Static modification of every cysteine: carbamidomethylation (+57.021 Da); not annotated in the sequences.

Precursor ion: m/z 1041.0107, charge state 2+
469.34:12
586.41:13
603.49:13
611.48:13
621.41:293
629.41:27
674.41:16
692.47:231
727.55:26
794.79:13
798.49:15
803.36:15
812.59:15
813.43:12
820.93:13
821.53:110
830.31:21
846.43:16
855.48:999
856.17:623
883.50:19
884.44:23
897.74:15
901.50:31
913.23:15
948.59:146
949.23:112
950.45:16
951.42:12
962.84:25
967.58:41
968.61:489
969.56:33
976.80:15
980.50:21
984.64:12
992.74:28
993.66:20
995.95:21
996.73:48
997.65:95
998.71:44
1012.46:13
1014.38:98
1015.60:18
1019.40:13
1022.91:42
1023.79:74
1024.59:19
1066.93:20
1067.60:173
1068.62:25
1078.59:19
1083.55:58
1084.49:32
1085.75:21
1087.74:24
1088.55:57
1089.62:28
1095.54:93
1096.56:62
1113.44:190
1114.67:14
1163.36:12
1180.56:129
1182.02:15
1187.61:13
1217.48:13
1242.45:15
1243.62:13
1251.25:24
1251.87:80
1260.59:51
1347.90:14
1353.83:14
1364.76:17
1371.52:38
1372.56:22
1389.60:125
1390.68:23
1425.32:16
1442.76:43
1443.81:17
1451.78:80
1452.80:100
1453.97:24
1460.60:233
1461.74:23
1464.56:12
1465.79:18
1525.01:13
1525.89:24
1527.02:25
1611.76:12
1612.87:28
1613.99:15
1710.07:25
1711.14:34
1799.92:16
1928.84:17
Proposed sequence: AEDNADTLALVFEAPNQEK(+6) (prob. 0.99)
PTMs: a heavy SILAC label on K19
Theoretical neutral mass: 2080.0056 Da
Precursor error: +0.6 ppm
Share of listed intensity explained: 43%
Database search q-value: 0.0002
Precursor neutral mass: 2080.007 Da
Stretches of unproven order: A1-L8, P15-K19
Peaks accounted for: 621.41: y(5), 692.47: y(6), 821.53: y(7), 830.31: b(8), 884.44: b(9)-NH3, 901.50: b(9), 968.61: y(8), 969.56: y(8) M+1, 997.65: b(10)-NH3, 998.71: b(10)-NH3 M+1, 1014.38: b(10), 1067.60: y(9), 1068.62: y(9) M+1, 1095.54: b(11)-H2O, 1113.44: b(11), 1180.56: y(10), 1251.87: y(11), 1260.59: b(12), 1371.52: b(13)-H2O, 1389.60: b(13), 1390.68: b(13) M+1, 1442.76: b(14)-H2O, 1460.60: b(14), 1461.74: b(14) M+1

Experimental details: Sample: Mus musculus. The sample: strain: TtT/GF; material: cultured cells; silac mix: vehicle (light) and SB431542 TGFβ receptor I inhibitor (heavy); fraction: fraction 3. Digestion of the proteins employed trypsin. Which instrument? LTQ Orbitrap. Fragment masses are of low resolution, good to about 0.5 m/z.